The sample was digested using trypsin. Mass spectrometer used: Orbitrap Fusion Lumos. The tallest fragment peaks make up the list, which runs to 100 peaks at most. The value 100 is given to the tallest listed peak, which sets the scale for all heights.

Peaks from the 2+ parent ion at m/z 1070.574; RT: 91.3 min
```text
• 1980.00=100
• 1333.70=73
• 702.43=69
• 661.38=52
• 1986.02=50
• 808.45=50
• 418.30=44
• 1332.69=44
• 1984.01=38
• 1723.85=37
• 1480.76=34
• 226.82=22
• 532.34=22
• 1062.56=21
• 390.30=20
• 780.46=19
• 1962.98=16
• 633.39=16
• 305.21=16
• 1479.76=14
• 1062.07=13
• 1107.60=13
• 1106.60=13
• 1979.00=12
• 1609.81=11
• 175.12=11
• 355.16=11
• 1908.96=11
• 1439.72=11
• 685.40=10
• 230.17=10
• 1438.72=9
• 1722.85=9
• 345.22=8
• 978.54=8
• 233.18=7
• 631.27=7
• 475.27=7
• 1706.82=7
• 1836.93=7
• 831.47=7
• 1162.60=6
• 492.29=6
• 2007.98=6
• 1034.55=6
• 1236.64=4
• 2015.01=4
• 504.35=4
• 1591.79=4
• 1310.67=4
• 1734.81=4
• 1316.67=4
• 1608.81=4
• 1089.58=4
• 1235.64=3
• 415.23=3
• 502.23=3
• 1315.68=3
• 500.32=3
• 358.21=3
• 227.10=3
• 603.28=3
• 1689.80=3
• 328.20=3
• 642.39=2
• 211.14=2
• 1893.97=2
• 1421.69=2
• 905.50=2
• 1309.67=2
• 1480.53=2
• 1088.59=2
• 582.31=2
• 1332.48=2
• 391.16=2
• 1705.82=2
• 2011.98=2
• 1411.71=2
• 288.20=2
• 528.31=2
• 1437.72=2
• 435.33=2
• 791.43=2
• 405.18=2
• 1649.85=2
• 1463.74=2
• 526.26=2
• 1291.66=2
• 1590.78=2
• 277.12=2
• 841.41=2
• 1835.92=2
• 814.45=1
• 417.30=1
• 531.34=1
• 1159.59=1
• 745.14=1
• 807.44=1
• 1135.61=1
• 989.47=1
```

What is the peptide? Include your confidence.
(+304.21)-LNEFPEQFEPLFGLR (99%)

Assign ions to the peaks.
  702.43 y6
  661.38 b3
  808.45 b4
  418.30 b1
  1332.69 y11
  532.34 b2
  1062.56 precursor-NH3++ M+1
  390.30 a1
  780.46 a4
  633.39 a3
  305.21 intact tag
  1479.76 y12
  1062.07 precursor-NH3++
  1107.60 y9 M+1
  1106.60 y9
  175.12 y1
  355.16 internal PEQ
  1439.72 b9 M+1
  685.40 y6-NH3
  1438.72 b9
  1722.85 y14
  345.22 y3
  978.54 y8
  631.27 internal PEQFE
  475.27 y4-NH3
  831.47 y7
  1162.60 b7
  492.29 y4
  1034.55 b6
  1236.64 y10 M+1
  504.35 a2
  1608.81 y13
  1089.58 y9-NH3
  1235.64 y10
  415.23 internal PLFG
  502.23 internal FPEQ
  358.21 internal PLF
  227.10 internal PE
  328.20 y3-NH3
  211.14 internal PL
  1421.69 b9-NH3
  905.50 b5
  1309.67 b8
  1088.59 y9-H2O
  391.16 internal NEF
  1705.82 y14-NH3
  288.20 y2
  528.31 internal PLFGL
  791.43 b4-NH3
  405.18 internal EQF
  1291.66 b8-H2O
  1590.78 y13-H2O
  277.12 internal EF
  1835.92 b13-NH3

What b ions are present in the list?
b1, b2, b3, b4, b5, b6, b7, b8 and b9.

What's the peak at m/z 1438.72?
The peak at m/z 1438.72 belongs to b9, i.e. the first 9 residues (LNEFPEQFE), charge 1+.

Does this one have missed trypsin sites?
The peptide contains none.